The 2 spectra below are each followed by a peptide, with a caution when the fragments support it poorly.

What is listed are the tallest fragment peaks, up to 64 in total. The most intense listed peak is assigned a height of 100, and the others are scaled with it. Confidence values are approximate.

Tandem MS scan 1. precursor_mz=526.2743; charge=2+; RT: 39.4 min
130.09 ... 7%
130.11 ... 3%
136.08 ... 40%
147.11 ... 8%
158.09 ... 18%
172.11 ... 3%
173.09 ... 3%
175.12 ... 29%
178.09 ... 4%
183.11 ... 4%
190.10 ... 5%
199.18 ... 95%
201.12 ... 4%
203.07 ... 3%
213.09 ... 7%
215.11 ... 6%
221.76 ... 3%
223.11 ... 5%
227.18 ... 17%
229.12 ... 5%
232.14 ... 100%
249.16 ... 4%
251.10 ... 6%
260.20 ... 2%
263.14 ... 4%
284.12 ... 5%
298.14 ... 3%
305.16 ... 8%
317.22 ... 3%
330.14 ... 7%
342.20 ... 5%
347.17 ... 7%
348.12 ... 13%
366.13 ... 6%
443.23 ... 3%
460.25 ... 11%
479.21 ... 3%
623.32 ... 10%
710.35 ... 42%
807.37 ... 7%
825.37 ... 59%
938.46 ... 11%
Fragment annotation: y1 175.12, y2 232.14, y3 347.17, y4 460.25, y5 623.32, y6 710.35, y7 825.37, y8 938.46, b2 227.18, b3 342.20, y1-NH3 158.09, y2-NH3 215.11, y3-NH3 330.14, y4-NH3 443.23, y7-H2O 807.37, a2 199.18, internal-LD-CO 201.12, internal-DS 203.07, internal-SY-CO 223.11, internal-LD 229.12, internal-SY 251.10, internal-DSY-H2O 348.12, internal-DSY 366.13, internal-LDSY 479.21, imm(Y) 136.08
Best hit: LLDSYIDGR - high, 99%
Theoretical neutral mass: 1050.5346 Da
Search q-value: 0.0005
Organism: Equus caballus

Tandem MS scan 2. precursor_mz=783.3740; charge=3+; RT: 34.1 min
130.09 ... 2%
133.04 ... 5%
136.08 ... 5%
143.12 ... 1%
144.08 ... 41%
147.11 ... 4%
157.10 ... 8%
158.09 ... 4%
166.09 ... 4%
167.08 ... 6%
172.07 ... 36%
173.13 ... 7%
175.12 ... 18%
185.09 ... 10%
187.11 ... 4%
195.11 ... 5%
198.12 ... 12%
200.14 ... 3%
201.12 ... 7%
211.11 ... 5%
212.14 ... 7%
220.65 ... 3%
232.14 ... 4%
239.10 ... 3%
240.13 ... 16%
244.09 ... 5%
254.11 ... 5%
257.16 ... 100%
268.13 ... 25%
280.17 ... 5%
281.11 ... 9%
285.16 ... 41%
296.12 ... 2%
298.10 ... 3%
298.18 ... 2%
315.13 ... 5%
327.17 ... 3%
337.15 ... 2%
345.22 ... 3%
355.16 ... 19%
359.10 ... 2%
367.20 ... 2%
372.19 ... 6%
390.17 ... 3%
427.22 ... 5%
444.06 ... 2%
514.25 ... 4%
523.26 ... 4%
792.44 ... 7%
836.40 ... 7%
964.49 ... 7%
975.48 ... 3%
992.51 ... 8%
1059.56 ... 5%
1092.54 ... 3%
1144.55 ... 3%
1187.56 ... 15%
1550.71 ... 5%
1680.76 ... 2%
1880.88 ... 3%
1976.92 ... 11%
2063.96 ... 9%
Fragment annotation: y1 175.12, y2 232.14, y4 523.26, y7 836.40, y8 992.51, y13 1550.71, y17 1976.92, y18 2063.96, b1 172.07, b2 285.16, b3 372.19, y1-NH3 158.09, y8-NH3 975.48, y10-NH3 1187.56, b2-NH3 268.13, b3-NH3 355.16, b15-NH3 1680.76, a1 144.08, a2 257.16, internal-SP-CO 157.10, internal-SP-H2O 167.08, internal-LS-CO 173.13, internal-SP 185.09, internal-LS 201.12, internal-LSP-H2O 280.17, internal-LSP 298.18, internal-PSLE 427.22, internal-PSLES 514.25, imm(C(cam)) 133.04, imm(Y) 136.08
Best hit: [Carbamidomethyl]-NLSPSLESC[Carbamidomethyl]VPDRGQQYQGR - medium, 75%

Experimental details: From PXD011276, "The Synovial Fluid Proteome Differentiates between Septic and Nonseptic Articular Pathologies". Sample source (organism): Equus caballus. Digested with trypsin. Instrument = Q Exactive.